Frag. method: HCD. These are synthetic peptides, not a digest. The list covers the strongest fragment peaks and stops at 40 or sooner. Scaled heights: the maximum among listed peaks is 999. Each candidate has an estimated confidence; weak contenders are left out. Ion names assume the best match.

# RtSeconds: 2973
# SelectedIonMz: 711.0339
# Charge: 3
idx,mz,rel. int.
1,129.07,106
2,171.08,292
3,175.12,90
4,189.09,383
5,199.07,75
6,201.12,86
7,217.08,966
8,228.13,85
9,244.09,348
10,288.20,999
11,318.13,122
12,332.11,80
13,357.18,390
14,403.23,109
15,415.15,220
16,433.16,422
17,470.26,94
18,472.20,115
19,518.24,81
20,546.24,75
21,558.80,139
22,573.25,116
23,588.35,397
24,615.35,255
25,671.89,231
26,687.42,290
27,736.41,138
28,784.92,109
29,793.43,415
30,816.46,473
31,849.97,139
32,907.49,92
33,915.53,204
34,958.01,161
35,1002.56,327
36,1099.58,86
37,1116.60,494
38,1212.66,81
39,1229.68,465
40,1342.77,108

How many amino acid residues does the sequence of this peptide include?
Residue count: 19.

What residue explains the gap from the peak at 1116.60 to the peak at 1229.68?
Difference 113.08, in line with leucine or isoleucine (L/I) (residue mass 113.08).

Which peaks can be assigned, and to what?
y1 +R: 175.12
y2 +L: 288.20
y3 +D: 403.23
y5 +GK: 588.35
y6 +V: 687.42
y7 +E: 816.46
y8 +V: 915.53
y9 +S: 1002.56
y10 +N: 1116.60
y10 2+: 558.80
y11 +L: 1229.68
y11 2+: 615.35
y12 +I: 1342.77
y12 2+: 671.89
y13 2+ +E: 736.41
y14 2+ +N: 793.43
y15 2+ +I: 849.97
y16 2+ +D: 907.49
y17 2+ +T: 958.01
b2 +TD: 217.08
b3 +T: 318.13
b4 +D: 433.16
b5 +I: 546.24
y10-NH3: 1099.58
y11-NH3: 1212.66
y14-NH3 2+: 784.92
b2-H2O: 199.07
b4-H2O: 415.15
a2: 189.09
a5: 518.24
internal IN: 228.13
internal NE: 244.09
internal DTD: 332.11
internal INE: 357.18
internal INEI: 470.26
internal DINE: 472.20

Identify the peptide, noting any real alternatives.
TDTDINEILNSVEVGKDLR [very high]

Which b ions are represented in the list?
b2, b3, b4 and b5.